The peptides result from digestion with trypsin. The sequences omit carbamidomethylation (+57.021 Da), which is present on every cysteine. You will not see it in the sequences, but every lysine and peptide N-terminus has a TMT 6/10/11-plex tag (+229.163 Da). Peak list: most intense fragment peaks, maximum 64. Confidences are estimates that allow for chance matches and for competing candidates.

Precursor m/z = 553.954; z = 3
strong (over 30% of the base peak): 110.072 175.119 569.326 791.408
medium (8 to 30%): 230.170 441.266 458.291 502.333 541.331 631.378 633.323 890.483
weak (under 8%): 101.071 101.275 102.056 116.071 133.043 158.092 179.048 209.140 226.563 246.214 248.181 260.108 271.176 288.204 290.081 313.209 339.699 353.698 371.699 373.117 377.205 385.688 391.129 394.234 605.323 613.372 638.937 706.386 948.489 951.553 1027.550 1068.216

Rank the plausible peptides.
1. M(ox)QQHVCETIIR | 99%

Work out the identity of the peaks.
ion	m/z
immonium Q	101.071
immonium E	102.056
immonium H	110.072
immonium C(cam)	133.043
y1-NH3	158.092
y1	175.119
tag ion	230.170
int. VC	260.108
y2-NH3	271.176
y2	288.204
int. CE	290.081
int. CET-H2O	373.117
b1	377.205
int. CET	391.129
b2-CH4SO	441.266
y4	502.333
b3-CH4SO	569.326
a3	605.323
y5-H2O	613.372
y5	631.378
b3	633.323
b4-CH4SO	706.386
y6	791.408
y7	890.483

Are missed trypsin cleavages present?
No missed cleavages.

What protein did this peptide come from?
eIF-2-alpha kinase GCN2 (EIF2AK4, Q9P2K8), residues 1063 to 1073.

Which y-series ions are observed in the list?
y1, y2, y4, y5, y6 and y7.

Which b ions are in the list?
b1 and b3.